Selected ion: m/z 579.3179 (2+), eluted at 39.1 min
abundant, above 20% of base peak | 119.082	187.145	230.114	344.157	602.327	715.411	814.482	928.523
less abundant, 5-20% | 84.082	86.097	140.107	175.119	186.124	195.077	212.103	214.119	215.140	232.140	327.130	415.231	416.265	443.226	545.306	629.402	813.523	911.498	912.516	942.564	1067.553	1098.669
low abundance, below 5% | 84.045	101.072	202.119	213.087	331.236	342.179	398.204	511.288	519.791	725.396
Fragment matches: 175.119 y_1 +R | 232.140 y_2 +G | 416.265 y_3 +K[+56.0262] | 545.306 y_4 +E | 602.327 y_5 +G | 715.411 y_6 +L | 814.482 y_7 +V | 928.523 y_8 +N | 230.114 b_2 +TQ | 344.157 b_3 +N | 443.226 b_4 +V | 911.498 y_8-NH3 | 519.791 y_9-H2O++ | 212.103 b_2-H2O | 213.087 b_2-NH3 | 327.130 b_3-NH3 | 202.119 a_2 | 415.231 a_4 | 186.124 internal NV-CO | 214.119 internal NV | 342.179 internal QNV | 84.045 E-H2O immonium | 86.097 L/I immonium | 101.072 Q immonium
Candidates, best first:
1. TQNVLGEK[+56.0262]GR: 90%
Modifications: propionylation on K8
Formula: C48H84N16O17
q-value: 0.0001
Observed mass: 1156.621 Da
Residues the ladder does not order: T1-Q2

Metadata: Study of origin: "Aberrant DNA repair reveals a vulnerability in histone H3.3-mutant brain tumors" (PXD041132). Source organism: Homo sapiens. The sample: strain: U2OS; material: cells (histone gel bands from total extract). Proteolysis: trypsin. The peptide ions were fragmented by HCD; the mass spectrometer was Q Exactive HF.